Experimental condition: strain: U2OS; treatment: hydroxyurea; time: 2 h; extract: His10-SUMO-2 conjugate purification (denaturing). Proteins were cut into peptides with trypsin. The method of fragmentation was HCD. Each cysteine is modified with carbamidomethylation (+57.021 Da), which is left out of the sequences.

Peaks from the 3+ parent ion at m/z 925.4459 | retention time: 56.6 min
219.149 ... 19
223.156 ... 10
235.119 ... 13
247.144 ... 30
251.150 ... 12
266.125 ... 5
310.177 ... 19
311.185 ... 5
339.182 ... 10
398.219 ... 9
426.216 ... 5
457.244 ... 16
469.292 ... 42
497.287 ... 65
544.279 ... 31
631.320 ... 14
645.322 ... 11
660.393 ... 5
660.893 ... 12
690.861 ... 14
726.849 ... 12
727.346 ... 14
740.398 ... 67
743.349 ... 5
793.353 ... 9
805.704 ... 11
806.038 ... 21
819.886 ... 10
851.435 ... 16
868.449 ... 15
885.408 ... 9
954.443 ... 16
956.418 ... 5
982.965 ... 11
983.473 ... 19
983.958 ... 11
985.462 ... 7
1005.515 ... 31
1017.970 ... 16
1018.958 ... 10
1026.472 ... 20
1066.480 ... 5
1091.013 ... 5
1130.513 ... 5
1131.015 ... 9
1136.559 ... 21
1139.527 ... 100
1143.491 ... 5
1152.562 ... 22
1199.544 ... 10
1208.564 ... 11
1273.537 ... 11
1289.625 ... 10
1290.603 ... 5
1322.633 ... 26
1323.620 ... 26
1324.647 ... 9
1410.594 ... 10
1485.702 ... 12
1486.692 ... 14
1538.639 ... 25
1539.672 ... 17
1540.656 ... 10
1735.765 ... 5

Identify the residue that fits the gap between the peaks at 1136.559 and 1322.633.
Gap 186.074: tryptophan (W), residue mass 186.079.

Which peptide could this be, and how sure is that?
  VFIHPESPSTGHYWMHQPVSFYK | 0.99

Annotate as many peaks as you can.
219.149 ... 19 a2
223.156 ... 10 internal IH-CO
235.119 ... 13 internal HP
247.144 ... 30 b2
251.150 ... 12 internal IH
266.125 ... 5 internal HQ
310.177 ... 19 y2
311.185 ... 5 unassigned
339.182 ... 10 unassigned
398.219 ... 9 internal FIH
426.216 ... 5 y7-NH3++
457.244 ... 16 y3
469.292 ... 42 a4
497.287 ... 65 b4
544.279 ... 31 y4
631.320 ... 14 unassigned
645.322 ... 11 b12++
660.393 ... 5 unassigned
660.893 ... 12 unassigned
690.861 ... 14 unassigned
726.849 ... 12 b13++
727.346 ... 14 b13++ isotope
740.398 ... 67 y6
743.349 ... 5 y11++
793.353 ... 9 unassigned
805.704 ... 11 y20+++
806.038 ... 21 y20+++ isotope
819.886 ... 10 b14++
851.435 ... 16 y7-NH3
868.449 ... 15 y7
885.408 ... 9 b15++
954.443 ... 16 unassigned
956.418 ... 5 unassigned
982.965 ... 11 y16++
983.473 ... 19 y16++ isotope
983.958 ... 11 unassigned
985.462 ... 7 unassigned
1005.515 ... 31 y8
1017.970 ... 16 b17++
1018.958 ... 10 unassigned
1026.472 ... 20 y17++
1066.480 ... 5 b18++
1091.013 ... 5 y18++
1130.513 ... 5 y19-H2O++
1131.015 ... 9 y19-NH3++
1136.559 ... 21 y9
1139.527 ... 100 y19++
1143.491 ... 5 unassigned
1152.562 ... 22 b11
1199.544 ... 10 y20-NH3++
1208.564 ... 11 unassigned
1273.537 ... 11 unassigned
1289.625 ... 10 b12
1290.603 ... 5 unassigned
1322.633 ... 26 y10
1323.620 ... 26 unassigned
1324.647 ... 9 unassigned
1410.594 ... 10 unassigned
1485.702 ... 12 y11
1486.692 ... 14 unassigned
1538.639 ... 25 unassigned
1539.672 ... 17 unassigned
1540.656 ... 10 unassigned
1735.765 ... 5 unassigned